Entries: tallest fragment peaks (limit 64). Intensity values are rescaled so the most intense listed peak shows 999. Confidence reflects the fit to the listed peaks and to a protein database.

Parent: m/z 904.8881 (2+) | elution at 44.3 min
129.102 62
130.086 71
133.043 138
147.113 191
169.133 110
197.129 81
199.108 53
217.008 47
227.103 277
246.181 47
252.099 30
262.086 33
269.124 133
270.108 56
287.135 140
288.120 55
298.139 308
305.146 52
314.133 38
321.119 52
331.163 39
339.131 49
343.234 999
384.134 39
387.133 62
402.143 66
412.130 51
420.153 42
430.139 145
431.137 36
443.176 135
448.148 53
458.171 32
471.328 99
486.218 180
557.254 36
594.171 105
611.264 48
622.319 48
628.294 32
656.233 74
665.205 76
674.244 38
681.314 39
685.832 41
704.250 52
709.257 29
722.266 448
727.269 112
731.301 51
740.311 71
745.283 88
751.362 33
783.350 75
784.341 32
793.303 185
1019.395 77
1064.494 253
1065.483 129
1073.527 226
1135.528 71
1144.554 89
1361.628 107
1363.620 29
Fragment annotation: 147.113 = y1 +K | 246.181 = y2 +V | 343.234 = y3 +P | 471.328 = y4 +K | 622.319 = y5 +C(triox) | 751.362 = y6 +E | 1064.494 = y9 +PTD | 1135.528 = y10 +A | 1361.628 = y12 +PE | 681.314 = y12^2 | 288.120 = b3 +EGT | 448.148 = b4 +C(cam) | 674.244 = b6 +PE | 745.283 = b7 +A | 129.102 = y1-H2O | 130.086 = y1-NH3 | 270.108 = b3-H2O | 430.139 = b4-H2O | 656.233 = b6-H2O | 727.269 = b7-H2O | 420.153 = a4 | 298.139 = int. PEA | 314.133 = int. PTD | 387.133 = int. C(cam)PE | 443.176 = int. PTDE | 458.171 = int. C(cam)PEA | 594.171 = int. PTDEC(triox) | 611.264 = int. PEAPTD | 722.266 = int. PTDEC(triox)K | 133.043 = C(cam) immonium
Top candidate: EGTC(cam)PEAPTDEC(triox)KPVK, 90%
Modifications: carbamidomethylation on C4 and trioxidation on C12
Chemical formula: C72H117N19O31S2
Precursor error: +0.7 ppm
Backbone bonds with an ion: 10 of 15
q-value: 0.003
Source protein: Serotransferrin (TF, P02787)
Location: 347-362
Protein's organism: Homo sapiens
Precursor neutral mass: 1807.762 Da
Order not shown by the fragments: E1-T3, P5-E6, P8-D10

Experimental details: Biological source: Homo sapiens. Sample details: material: wound fluid; clinical group: fingertip amputation wound; treatment: silicone finger cap. enzyme=trypsin. The mass spectrometer was Q Exactive HF.